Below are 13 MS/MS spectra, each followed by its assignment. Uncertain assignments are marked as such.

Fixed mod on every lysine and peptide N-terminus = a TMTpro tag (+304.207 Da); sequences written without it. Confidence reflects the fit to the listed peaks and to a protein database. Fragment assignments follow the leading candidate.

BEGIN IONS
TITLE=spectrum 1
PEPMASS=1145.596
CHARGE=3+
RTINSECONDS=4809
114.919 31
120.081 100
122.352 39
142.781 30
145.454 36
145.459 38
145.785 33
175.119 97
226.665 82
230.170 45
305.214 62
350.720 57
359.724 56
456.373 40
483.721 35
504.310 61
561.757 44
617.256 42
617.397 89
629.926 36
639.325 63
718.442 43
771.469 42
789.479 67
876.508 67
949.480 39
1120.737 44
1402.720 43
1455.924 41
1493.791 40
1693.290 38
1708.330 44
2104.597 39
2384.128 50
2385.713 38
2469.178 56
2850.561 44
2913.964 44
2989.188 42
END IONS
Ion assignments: y1 +R = 175.119; b2 +QA = 504.310; b3 +L = 617.397; b4 +T = 718.442; b5 +A = 789.479; b6 +S = 876.508; y5-CH4SO = 639.325; b5-H2O = 771.469; Imm-F = 120.081; whole tag = 305.214
Call: QALTASFASLPVPGTGETPTLGTLDFYM[+15.9949]AR as its M+2 isotope, low

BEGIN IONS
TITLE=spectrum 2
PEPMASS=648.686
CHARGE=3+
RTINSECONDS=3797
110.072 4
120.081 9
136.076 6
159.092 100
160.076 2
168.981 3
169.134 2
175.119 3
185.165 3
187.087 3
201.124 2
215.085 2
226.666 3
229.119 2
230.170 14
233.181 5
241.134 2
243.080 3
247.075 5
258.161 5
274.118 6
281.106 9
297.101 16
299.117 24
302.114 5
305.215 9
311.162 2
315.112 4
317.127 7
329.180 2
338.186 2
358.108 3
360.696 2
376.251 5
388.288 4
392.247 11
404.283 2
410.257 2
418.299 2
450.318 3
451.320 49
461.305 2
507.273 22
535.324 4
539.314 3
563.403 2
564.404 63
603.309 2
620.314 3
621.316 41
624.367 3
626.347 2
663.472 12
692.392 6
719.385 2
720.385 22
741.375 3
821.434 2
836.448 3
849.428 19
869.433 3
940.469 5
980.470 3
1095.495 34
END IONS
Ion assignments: y1 +K = 451.320; y2 +L = 564.404; y3 +V = 663.472; y9++ = 719.385; b1 +S = 392.247; b2 +N[+0.9840] = 507.273; b3 +N = 621.316; b4 +V = 720.385; b5 +E = 849.428; b6 +M = 980.470; b7 +D = 1095.495; b3-H2O = 603.309; a4 = 692.392; a5 = 821.434; int. VE-CO = 201.124; int. VE = 229.119; int. MD = 247.075; int. DW-CO = 274.118; int. DW = 302.114; Imm-W = 159.092; whole tag = 305.215
Call: SN[+0.9840]NVEMDWVLK, fairly high

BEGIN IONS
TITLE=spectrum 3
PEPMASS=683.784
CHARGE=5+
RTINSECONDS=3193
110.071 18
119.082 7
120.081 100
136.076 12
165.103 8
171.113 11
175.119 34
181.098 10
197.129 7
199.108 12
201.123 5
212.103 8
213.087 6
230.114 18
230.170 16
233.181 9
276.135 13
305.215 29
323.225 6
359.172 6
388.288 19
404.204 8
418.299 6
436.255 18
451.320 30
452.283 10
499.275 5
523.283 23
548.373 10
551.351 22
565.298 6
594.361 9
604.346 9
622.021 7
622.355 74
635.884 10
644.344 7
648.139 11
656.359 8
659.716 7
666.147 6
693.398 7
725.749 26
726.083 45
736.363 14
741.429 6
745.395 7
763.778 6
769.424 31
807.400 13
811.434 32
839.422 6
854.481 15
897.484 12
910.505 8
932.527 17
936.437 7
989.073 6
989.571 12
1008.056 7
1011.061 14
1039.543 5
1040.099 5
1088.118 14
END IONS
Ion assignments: y1 +R = 175.119; y12++ = 854.481; y14++ +GV = 932.527; y14+++ = 622.021; y15++ +L = 989.073; y15+++ = 659.716; y16+++ +T = 693.398; y17++ +P = 1088.118; y17+++ = 725.749; b1 +M = 436.255; b2 +S = 523.283; b3 +V = 622.355; b4 +F = 769.424; b5 +Q = 897.484; b3-H2O = 604.346; a3 = 594.361; a4 = 741.429; int. LG = 171.113; int. PT-H2O = 181.098; int. PT = 199.108; int. PN = 212.103; int. QT = 230.114; int. FQ = 276.135; Imm-H = 110.071; Imm-F = 120.081; whole tag = 305.215; y17+++ isotope = 726.083; y15++ isotope = 989.571
Call: MSVFQTQLPTLGVGALKPREEPNHR as its M+1 isotope, fairly high

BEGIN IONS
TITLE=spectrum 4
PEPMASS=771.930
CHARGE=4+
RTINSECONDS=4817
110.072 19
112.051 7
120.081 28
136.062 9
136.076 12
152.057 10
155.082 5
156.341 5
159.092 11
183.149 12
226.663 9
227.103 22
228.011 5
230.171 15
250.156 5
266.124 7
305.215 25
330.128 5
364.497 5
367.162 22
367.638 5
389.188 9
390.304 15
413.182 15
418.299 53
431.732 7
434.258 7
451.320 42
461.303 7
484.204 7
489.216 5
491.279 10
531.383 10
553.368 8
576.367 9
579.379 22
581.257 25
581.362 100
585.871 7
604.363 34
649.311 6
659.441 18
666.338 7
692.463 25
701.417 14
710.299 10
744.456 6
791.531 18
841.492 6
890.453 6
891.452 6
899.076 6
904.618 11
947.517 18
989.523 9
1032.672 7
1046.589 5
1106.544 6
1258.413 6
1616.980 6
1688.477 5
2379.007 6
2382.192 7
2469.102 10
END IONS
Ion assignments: y1 +K = 451.320; y2 +Q = 579.379; y3 +I = 692.463; y4 +V = 791.531; y5 +L = 904.618; y6 +Q = 1032.672; b1 +L = 418.299; b2 +Y = 581.362; b6 = 947.517; b7 +V = 1046.589; a1 = 390.304; a2 = 553.368; int. PG = 155.082; int. PE = 227.103; int. HQ = 266.124; int. DVD = 330.128; int. PPGD = 367.162; int. PEW = 413.182; int. PGDVD = 484.204; int. PPGDVD = 581.257; int. PEWVH = 649.311; Imm-H = 110.072; Imm-Y = 136.076; Imm-W = 159.092; whole tag = 305.215
Call: LYPPGDVDEIPEWVHQLVIQK as its M+1 isotope, fairly high; else LYPPGDVDEIPEWVHQ[+0.9840]LVIQK, very low

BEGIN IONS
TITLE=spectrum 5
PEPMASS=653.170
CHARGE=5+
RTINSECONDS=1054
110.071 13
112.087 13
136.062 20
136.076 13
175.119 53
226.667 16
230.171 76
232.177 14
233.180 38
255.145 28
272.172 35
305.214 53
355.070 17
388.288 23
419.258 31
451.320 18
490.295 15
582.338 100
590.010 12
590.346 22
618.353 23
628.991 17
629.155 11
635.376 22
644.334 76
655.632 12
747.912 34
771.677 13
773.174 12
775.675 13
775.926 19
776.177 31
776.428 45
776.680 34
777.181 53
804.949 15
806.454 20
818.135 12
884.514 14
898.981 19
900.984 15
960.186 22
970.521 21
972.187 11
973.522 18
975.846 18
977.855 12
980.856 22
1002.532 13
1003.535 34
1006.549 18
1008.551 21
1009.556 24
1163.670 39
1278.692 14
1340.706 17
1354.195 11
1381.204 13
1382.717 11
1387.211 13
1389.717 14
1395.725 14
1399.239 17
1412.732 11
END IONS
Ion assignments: y1 +R = 175.119; y2 +P = 272.172; y6 = 644.334; y8 +SK = 1163.670; y8++ = 582.338; y9 +D = 1278.692; y11++ +GK = 884.514; y11+++ = 590.010; b1 +N = 419.258; b2 +A = 490.295; b3 +Q = 618.353; b8++ = 747.912; b9++ +G = 776.428; y2-NH3 = 255.145; Imm-R-NH3 = 112.087; whole tag = 305.214; y11+++ isotope = 590.346
Call: NAQKSNQN[+0.9840]GKDSKPSSTPR, medium; else NAQKSN[+0.9840]QNGKDSKPSSTPR, very low

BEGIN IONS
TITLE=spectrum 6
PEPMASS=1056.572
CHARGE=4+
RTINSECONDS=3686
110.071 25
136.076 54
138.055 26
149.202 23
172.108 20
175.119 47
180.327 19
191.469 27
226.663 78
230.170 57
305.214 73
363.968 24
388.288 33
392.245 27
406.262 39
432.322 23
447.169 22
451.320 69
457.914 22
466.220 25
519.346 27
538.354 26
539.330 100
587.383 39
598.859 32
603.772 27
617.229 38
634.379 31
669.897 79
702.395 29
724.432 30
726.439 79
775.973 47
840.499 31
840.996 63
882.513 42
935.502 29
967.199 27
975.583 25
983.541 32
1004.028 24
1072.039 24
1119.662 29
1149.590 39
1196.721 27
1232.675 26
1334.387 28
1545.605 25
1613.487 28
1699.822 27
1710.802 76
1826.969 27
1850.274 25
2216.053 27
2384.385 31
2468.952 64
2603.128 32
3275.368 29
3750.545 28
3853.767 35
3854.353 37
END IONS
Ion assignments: y1 +R = 175.119; y5 = 539.330; y6 +Y = 702.395; y15 = 1710.802; b1 +S = 392.245; b6 = 1196.721; b6++ = 598.859; b7++ +A = 634.379; b8++ +A = 669.897; b9++ +I = 726.439; b10++ +V = 775.973; b11++ +E = 840.499; int. PGK = 587.383; Imm-Y = 136.076; whole tag = 305.214; b11++ isotope = 840.996
Call: SLKSGDAAIVEM[+15.9949]VPGKPMCVESFSQYPPLGR as its M+1 isotope, medium

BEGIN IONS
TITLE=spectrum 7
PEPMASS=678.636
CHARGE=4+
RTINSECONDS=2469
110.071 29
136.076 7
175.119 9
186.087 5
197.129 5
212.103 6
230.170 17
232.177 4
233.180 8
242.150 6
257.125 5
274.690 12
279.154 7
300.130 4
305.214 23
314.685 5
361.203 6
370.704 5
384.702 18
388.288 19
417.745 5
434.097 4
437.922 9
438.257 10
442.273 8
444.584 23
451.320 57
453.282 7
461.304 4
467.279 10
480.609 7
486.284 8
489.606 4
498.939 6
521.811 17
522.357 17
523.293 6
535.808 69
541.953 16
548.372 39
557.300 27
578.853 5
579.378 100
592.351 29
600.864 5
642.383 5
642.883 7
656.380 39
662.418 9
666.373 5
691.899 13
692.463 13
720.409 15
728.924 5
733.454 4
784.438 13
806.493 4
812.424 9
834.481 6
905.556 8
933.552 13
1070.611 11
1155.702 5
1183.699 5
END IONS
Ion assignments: y1 +K = 451.320; y2 +P = 548.372; y2++ = 274.690; y3 +N = 662.418; y4 +A = 733.454; b1 +H = 442.273; b2 +D = 557.300; b2++ = 279.154; b4++ +PN = 384.702; b6++ +MK = 666.373; b6+++ = 444.584; b7+++ +Y = 498.939; b8++ +E = 812.424; b8+++ = 541.953; Imm-H = 110.071; Imm-Y = 136.076; whole tag = 305.214
Call: HDPNMKYELQLANPK as its M+1 isotope, high

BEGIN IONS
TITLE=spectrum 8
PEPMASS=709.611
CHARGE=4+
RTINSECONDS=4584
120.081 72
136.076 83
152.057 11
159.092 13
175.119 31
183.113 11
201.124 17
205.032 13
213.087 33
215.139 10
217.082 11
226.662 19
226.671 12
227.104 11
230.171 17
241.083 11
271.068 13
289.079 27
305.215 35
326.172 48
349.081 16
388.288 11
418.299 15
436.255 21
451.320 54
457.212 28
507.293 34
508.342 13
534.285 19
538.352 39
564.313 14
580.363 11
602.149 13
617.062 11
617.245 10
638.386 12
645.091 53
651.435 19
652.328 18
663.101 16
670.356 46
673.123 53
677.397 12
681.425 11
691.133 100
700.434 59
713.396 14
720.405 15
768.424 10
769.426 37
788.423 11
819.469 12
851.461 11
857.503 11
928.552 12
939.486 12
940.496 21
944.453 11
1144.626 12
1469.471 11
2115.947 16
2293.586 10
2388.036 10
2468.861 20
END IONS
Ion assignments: y1 +R = 175.119; y6 = 700.434; y8 +DI = 928.552; y10 +DT = 1144.626; b1 +M = 436.255; b2 +A = 507.293; b3 +Y = 670.356; b4 +V = 769.426; int. DIP = 326.172; Imm-Y = 136.076; whole tag = 305.215
Call: MAYVVDLDDEYADTDIPTTLIR as its M+2 isotope, fairly high

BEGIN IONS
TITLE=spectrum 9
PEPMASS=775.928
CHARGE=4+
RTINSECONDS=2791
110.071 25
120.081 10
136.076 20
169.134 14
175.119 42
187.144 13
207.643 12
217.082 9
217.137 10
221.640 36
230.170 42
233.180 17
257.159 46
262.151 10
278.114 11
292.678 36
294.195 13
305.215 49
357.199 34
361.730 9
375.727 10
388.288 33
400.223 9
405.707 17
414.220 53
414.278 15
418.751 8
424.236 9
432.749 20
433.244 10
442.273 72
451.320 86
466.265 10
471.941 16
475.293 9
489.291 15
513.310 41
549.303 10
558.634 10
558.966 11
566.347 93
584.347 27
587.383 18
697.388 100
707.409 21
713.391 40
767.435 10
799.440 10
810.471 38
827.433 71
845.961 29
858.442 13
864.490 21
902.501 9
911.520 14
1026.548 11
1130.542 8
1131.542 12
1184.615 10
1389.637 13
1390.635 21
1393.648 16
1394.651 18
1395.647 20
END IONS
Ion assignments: y1 +K = 451.320; y2 +D = 566.347; y3 +M = 697.388; y4 +I = 810.471; y5 +T = 911.520; y6 +N[+0.9840] = 1026.548; y8 +GT = 1184.615; b1 +H = 442.273; b1++ = 221.640; b2 +A = 513.310; b2++ = 257.159; b3 +A = 584.347; b3++ = 292.678; b4 +E = 713.391; b4++ = 357.199; b5 +N = 827.433; b5++ = 414.220; b8++ +PGK = 707.409; b8+++ = 471.941; b10++ +YN = 845.961; b11++ +I = 902.501; b5-NH3++ = 405.707; a1 = 414.278; a5 = 799.440; int. TN[+0.9840] = 217.082; int. YN = 278.114; int. PGK = 587.383; int. GKYN = 767.435; int. PGKYN = 864.490; Imm-H = 110.071; Imm-Y = 136.076; whole tag = 305.215
Call: HAAENPGKYNILGTN[+0.9840]TIMDK, fairly high

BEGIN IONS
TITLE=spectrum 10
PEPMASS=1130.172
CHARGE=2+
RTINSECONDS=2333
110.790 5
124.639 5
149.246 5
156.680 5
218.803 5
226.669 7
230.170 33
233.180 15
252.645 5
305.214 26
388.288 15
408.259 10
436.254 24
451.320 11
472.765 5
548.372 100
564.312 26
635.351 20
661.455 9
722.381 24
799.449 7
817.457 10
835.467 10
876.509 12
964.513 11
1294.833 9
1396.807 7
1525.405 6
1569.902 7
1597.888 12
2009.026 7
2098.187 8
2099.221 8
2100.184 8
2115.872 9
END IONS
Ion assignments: y1 +K = 451.320; y2 +P = 548.372; y3 +L = 661.455; y7 = 1294.833; b1 +M = 436.254; b2 +Q = 564.312; b3 +A = 635.351; b4 +S = 722.381; b5 +I = 835.467; b6 +E = 964.513; b7 +K = 1396.807; b10 +GGS = 1597.888; b10++ = 799.449; b5-H2O = 817.457; a1 = 408.259; whole tag = 305.214
Call: MQASIEKGGSLPK as its M+1 isotope, high

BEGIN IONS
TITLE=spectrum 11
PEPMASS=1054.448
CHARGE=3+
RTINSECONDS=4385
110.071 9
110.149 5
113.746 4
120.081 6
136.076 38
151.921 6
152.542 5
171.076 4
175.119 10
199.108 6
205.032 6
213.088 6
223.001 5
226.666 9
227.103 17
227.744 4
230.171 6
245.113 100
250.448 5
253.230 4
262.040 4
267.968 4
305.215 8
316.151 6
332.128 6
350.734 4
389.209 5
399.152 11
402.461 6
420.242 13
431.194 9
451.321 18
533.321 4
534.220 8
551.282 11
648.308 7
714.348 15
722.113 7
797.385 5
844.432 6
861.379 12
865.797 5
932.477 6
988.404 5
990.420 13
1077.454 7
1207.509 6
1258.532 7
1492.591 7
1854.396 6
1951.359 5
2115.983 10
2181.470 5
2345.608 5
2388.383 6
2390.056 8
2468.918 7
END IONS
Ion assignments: y2 +PE = 245.113; y3 +A = 316.151; b1 +D = 420.242; b2 +M = 551.282; b3 +Y = 714.348; b4 +M[+15.9949] = 861.379; b5 +E = 990.420; b6 +S = 1077.454; b11 = 1492.591; y2-H2O = 227.103; b4-CH4SO = 797.385; int. MEA = 332.128; int. PEN[+0.9840]G = 399.152; Imm-Y = 136.076; whole tag = 305.215
Call: DMYM[+15.9949]ESEGGDGYLAPEN[+0.9840]GYLMEAAPE as its M+1 isotope, medium; else DMYM[+15.9949]ESEGGDGYLAPENGYLMEAAPE as its M+2 isotope, very low

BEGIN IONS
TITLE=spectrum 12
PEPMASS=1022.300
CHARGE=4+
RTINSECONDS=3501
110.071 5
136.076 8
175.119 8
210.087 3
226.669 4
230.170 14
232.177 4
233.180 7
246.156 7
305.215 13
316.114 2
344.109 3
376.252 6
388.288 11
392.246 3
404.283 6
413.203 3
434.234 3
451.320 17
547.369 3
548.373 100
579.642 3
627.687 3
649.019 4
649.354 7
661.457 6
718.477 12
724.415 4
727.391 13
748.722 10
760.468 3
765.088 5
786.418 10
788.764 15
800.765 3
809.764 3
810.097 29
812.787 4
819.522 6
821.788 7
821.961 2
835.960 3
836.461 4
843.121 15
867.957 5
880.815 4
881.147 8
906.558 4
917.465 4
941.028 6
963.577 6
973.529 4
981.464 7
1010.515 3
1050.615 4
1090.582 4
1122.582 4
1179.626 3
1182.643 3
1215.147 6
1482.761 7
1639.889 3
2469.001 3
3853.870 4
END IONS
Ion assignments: y1 +K = 451.320; y2 +P = 548.373; y3 +L = 661.457; y4 +G = 718.477; y5 +T = 819.522; y6 +S = 906.558; y7 +G = 963.577; y8 +S = 1050.615; b1 +A = 376.252; b6 = 981.464; b10++ = 867.957; b12+++ +PL = 649.019; b15++ +PSD = 1122.582; b15+++ = 748.722; b16+++ +I = 786.418; b17+++ +A = 810.097; b18+++ +V = 843.121; b19+++ +I = 880.815; y10-NH3++ = 649.354; b6-CH4SO = 917.465; int. LPSD = 413.203; Imm-H = 110.071; Imm-Y = 136.076; whole tag = 305.215; b19+++ isotope = 881.147
Call: ASM[+15.9949]ENQPHSKPLPSDIAVIMYTSGSTGLPK as its M+1 isotope, high

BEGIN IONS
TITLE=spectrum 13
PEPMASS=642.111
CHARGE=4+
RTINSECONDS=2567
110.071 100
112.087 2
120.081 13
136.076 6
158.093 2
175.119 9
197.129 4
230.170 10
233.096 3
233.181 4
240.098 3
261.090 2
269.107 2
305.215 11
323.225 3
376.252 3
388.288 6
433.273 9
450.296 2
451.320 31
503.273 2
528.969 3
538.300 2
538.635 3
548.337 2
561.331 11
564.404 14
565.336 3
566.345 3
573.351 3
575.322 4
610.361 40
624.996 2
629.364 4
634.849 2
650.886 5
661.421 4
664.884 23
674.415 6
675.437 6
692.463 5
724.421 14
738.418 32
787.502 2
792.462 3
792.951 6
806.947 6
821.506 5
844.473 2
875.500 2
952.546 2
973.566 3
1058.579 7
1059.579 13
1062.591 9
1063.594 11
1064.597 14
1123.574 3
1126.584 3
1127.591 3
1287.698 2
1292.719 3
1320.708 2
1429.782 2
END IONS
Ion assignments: y1 +K = 451.320; y2 +L = 564.404; y3 +Q = 692.463; y4 +E = 821.506; y5 +M = 952.546; b1 +Q = 433.273; b2 +Q = 561.331; b3 +L = 674.415; b4 +L = 787.502; b6 +AD = 973.566; b7++ +R = 565.336; b8++ +Q = 629.364; b9++ +A = 664.884; b10++ +F = 738.418; b11++ +H = 806.947; b11+++ = 538.300; b13+++ +ME = 624.996; y3-NH3 = 675.437; int. ME-CO = 233.096; int. ME = 261.090; int. HM = 269.107; int. RQAF = 503.273; Imm-H = 110.071; Imm-R-NH3 = 112.087; Imm-F = 120.081; whole tag = 305.215; b11+++ isotope = 538.635
Call: QQLLADRQAFHMEQLK as its M+1 isotope, high

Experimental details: Sample source (organism): Homo sapiens. Sample details: strain: LNCaP; material: nuclear lysate. Enzymatic digestion was performed using trypsin. Instrument and fragmentation method: Orbitrap Exploris 480, HCD.